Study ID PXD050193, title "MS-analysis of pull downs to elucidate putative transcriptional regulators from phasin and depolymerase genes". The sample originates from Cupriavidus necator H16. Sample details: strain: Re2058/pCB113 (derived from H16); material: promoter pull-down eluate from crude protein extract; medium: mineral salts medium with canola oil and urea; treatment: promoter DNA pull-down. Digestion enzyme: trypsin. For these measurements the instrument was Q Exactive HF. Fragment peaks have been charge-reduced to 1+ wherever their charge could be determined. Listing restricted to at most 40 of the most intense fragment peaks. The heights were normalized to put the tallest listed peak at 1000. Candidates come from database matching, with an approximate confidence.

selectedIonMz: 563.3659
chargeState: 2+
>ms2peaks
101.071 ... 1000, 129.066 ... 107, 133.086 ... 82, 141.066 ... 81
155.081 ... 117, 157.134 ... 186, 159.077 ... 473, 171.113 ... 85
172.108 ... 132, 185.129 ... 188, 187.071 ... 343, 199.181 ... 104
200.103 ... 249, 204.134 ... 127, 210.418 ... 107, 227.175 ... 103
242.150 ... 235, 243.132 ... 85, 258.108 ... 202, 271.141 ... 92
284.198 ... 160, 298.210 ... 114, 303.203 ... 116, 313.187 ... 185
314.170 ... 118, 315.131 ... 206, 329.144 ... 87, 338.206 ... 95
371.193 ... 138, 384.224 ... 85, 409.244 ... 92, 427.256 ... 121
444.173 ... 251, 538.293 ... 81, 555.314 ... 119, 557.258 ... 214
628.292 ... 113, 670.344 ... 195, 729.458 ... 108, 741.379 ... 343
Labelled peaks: no assignments
Ranking: no reliable match
Measured neutral mass: 1124.717 Da